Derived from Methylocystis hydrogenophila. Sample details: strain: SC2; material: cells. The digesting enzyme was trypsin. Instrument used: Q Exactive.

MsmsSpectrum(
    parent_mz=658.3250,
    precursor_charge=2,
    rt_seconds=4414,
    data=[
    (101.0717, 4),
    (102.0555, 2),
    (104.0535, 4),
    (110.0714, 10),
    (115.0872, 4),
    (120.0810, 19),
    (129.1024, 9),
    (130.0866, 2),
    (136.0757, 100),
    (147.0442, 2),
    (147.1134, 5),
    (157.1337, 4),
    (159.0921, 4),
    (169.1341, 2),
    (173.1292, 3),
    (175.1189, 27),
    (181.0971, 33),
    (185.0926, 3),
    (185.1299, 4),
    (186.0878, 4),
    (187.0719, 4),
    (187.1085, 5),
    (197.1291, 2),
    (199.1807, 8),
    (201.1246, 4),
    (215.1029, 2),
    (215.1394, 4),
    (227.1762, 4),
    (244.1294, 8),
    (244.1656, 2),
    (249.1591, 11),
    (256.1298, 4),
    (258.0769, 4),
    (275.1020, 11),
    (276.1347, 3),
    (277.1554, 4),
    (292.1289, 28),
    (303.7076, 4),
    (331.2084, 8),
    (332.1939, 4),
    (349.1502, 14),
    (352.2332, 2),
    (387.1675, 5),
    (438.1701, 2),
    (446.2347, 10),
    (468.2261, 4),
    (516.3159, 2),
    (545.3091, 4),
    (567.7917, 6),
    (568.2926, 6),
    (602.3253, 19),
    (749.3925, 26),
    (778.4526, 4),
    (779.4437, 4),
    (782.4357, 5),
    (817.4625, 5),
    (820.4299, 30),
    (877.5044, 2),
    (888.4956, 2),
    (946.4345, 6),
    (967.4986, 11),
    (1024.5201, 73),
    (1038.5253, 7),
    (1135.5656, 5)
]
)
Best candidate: YQGFAFGVGVDR
Certainty: 99%
Mods: none
Calculated monoisotopic mass: 1314.6357 Da
Precursor mass error: -0.2 ppm
Backbone bonds with an ion: 8 of 11
Measured neutral mass: 1314.635 Da
Residues the ladder does not order: Y1-Q2, G9-D11
Assigned peaks:
y1: 175.1189
y4: 446.2347
y5: 545.3091
y6: 602.3253
y7: 749.3925
y8: 820.4299
y9: 967.4986
y10: 1024.5201
b2: 292.1289
b3: 349.1502
y11-H2O^2: 567.7917
b2-NH3: 275.1020
internal QG: 186.0878
internal VD-CO: 187.1085
internal VD: 215.1029
internal GFA: 276.1347
immonium Q: 101.0717
immonium F: 120.0810
immonium Y: 136.0757
y11-H2O^2+i: 568.2926